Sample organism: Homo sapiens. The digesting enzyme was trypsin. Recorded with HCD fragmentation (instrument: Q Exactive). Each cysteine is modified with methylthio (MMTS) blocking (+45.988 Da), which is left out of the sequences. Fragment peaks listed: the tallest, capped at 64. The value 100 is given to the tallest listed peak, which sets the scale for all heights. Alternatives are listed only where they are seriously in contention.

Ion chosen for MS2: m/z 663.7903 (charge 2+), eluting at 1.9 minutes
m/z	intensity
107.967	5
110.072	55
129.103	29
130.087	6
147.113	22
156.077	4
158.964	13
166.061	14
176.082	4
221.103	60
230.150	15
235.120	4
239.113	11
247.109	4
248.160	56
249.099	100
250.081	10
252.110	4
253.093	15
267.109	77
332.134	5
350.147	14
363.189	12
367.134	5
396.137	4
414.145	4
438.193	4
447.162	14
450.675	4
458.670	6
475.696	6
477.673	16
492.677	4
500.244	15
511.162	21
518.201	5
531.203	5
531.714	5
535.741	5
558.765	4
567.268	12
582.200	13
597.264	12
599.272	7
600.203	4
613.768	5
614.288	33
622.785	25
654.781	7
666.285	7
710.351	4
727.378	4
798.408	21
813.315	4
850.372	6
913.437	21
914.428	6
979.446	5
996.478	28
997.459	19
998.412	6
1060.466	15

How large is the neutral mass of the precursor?
It comes to 1325.566 Da, via (m/z − 1.00728) × 2.

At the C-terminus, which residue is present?
Lysine, written K.

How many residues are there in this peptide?
11 residues.

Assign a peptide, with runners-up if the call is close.
EHM(+15.99)DAINHDTK (0.99)

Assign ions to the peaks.
immonium H (110.072), y1-H2O (129.103), y1-NH3 (130.087), y1 (147.113), y2-H2O (230.150), a2 (239.113), y2 (248.160), b2-H2O (249.099), internal-NH (252.110), internal-HD (253.093), b2 (267.109), b3-CH4SO (350.147), y3 (363.189), internal-NHD (367.134), b3-H2O (396.137), b3 (414.145), y4 (500.244), b4-H2O (511.162), b9-H2O^2 (531.203), y10-CH4SO^2 (567.268), b5-H2O (582.200), y5-NH3 (597.264), y10^2 (599.272), b5 (600.203), y5 (614.288), p-H2O^2 (654.781), y6-NH3 (710.351), y6 (727.378), y7 (798.408), y8 (913.437), y9-CH4SO (996.478), y9 (1060.466)